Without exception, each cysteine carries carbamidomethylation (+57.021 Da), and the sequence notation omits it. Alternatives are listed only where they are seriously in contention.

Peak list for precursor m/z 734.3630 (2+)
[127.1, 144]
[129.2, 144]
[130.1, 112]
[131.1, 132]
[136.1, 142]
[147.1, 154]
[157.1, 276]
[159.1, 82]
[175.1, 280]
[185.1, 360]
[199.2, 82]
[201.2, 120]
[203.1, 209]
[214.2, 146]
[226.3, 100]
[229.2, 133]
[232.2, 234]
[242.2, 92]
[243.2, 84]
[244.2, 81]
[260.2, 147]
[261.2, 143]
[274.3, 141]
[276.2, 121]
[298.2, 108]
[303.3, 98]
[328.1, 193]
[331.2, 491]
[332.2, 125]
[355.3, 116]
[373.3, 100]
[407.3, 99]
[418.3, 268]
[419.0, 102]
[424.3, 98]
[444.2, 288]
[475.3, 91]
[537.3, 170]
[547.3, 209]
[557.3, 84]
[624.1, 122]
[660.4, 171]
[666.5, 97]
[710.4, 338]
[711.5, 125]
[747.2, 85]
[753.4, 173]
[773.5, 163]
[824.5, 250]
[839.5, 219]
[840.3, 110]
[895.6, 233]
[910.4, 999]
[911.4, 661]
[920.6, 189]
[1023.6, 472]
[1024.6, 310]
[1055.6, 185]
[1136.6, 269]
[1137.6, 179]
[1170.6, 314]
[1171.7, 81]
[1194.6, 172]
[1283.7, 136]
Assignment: LAIDCAASELYNK
Certainty: 0.99
Alternative assignments: none found
Elemental formula: C63H102N16O22S | Bonds covered: 11 of 12 | Observed mass: 1466.711 Da
Fragment ions: y1 = 147.1, y2 = 261.2, y3 = 424.3, y4 = 537.3, y5 = 666.5, y6 = 753.4, y7 = 824.5, y8 = 895.6, y9 = 1055.6, y10 = 1170.6, y11 = 1283.7, b2 = 185.1, b3 = 298.2, y1-H2O = 129.2, imm(Y) = 136.1, y10 13C = 1171.7

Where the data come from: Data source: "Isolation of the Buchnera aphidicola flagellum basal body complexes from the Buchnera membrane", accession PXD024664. Organism: Buchnera aphidicola str. APS (Acyrthosiphon pisum). Conditions of this sample: strain: APS (symbiont of Acyrthosiphon pisum); material: Buchnera cells isolated from pea aphids; host: Acyrthosiphon pisum line LSR1, 4th instar. The digestion used trypsin. These spectra were measured on Orbitrap Fusion. Fragment m/z values are accurate only to about 0.5.